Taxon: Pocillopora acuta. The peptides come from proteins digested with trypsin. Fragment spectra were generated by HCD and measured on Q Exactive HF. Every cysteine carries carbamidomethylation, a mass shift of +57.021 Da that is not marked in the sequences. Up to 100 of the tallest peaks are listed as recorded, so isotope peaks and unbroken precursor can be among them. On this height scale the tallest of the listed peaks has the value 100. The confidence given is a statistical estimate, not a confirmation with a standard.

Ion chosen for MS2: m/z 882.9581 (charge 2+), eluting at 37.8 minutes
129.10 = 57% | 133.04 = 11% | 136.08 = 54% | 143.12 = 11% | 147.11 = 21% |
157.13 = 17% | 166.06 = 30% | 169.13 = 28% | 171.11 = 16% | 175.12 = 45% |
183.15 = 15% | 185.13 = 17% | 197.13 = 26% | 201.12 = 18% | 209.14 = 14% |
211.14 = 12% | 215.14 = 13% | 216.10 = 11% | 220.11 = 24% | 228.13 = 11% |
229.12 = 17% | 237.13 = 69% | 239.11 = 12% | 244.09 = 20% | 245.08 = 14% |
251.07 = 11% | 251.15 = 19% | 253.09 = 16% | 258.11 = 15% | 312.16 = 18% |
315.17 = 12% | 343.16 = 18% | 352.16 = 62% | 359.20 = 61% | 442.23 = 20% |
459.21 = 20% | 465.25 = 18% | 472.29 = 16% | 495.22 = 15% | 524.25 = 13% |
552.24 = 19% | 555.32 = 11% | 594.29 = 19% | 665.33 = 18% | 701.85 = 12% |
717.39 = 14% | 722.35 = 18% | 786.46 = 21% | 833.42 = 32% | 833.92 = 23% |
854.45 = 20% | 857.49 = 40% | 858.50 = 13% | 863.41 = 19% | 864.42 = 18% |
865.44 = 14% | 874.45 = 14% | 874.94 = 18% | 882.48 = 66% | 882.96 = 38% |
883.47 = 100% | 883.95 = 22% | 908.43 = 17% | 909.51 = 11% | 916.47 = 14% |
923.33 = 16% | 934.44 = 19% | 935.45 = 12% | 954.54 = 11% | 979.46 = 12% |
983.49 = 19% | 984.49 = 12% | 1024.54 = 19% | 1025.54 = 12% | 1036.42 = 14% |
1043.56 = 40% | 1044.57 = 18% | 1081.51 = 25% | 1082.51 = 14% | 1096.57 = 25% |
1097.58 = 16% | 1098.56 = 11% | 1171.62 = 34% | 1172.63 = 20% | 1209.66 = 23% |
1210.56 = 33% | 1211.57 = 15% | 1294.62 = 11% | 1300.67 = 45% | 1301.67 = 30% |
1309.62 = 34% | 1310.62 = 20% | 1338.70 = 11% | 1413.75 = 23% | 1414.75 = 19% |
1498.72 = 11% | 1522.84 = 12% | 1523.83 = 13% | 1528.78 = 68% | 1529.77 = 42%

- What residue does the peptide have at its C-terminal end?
  The residue is arginine (R).

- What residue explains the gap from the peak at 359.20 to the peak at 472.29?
  The distance between the peaks is 113.09, which fits the residue mass of leucine or isoleucine (L/I), 113.08.

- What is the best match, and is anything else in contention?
  VHDIEQWASNLLPSR
How sure: 0.99

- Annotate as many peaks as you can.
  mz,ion
237.13,b2
1528.78,y13
352.16,b3
359.20,y3
1300.67,y11
175.12,y1
1529.77,y13+i
857.49,y8
1043.56,y9
1171.62,y10
833.42,y14^2
1301.67,y11+i
1413.75,y12
833.92,y14^2+i
1172.63,y10+i
594.29,b5
1414.75,y12+i
722.35,b6
1044.57,y9+i
465.25,b4
908.43,b7
472.29,y4
495.22,internal HDIE
209.14,a2
979.46,b8
315.17,internal SNL